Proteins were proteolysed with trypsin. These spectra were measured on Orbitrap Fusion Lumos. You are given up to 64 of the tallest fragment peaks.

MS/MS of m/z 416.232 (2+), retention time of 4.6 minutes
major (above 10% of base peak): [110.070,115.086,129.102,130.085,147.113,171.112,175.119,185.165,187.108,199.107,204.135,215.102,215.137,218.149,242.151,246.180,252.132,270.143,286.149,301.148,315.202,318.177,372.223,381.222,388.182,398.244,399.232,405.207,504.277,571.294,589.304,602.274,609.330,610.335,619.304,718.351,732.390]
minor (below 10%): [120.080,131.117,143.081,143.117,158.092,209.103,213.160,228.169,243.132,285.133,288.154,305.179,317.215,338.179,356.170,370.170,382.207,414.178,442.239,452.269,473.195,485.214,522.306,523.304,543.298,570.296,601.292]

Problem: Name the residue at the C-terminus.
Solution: Residue: lysine (K).

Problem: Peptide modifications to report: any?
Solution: No modification to report.

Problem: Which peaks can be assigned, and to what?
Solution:
a2: 185.165
y6: 619.304
y1: 147.113
y4: 405.207
y1-H2O: 129.102
y7: 732.390
y3: 318.177
y2: 204.135
y4-NH3: 388.182
y5: 504.277
y2-NH3: 187.108
y3-NH3: 301.148
y1-NH3: 130.085
y6-NH3: 602.274
b2: 213.160
y6-H2O: 601.292

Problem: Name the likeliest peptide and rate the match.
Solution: VIDVSNGK - 99%

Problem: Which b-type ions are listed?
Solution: b2.

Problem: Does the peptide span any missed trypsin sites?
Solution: The peptide contains none.

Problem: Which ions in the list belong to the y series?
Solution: y1, y2, y3, y4, y5, y6 and y7.

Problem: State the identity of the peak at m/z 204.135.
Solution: mz=204.135; ion=y2; description=the last 2 residues (GK), charge 1+